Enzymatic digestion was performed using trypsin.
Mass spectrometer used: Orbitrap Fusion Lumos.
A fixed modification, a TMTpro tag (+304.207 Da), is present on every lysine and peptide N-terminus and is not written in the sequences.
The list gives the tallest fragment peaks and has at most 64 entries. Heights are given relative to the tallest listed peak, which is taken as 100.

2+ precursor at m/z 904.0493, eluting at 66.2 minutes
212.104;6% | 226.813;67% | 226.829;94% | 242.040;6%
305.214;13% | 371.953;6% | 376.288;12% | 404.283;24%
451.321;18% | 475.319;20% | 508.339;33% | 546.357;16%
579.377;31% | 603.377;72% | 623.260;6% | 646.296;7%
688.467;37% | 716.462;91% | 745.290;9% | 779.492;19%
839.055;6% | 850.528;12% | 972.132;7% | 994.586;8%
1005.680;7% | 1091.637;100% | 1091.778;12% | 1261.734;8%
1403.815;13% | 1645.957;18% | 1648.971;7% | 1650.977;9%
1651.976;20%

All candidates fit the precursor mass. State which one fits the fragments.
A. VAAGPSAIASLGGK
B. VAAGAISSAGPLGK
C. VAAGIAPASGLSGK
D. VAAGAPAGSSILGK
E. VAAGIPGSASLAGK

E, that is, VAAGIPGSASLAGK.

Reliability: 99%
What each peak is: y1 451.321, y2 508.339, y3 579.377, y5 779.492, y6 850.528, y8 994.586, y9 1091.637, y11 1261.734, y13 1403.815, b1 404.283, b2 475.319, b3 546.357, b4 603.377, b5 716.462, a1 376.288, a5 688.467, tag ion 305.214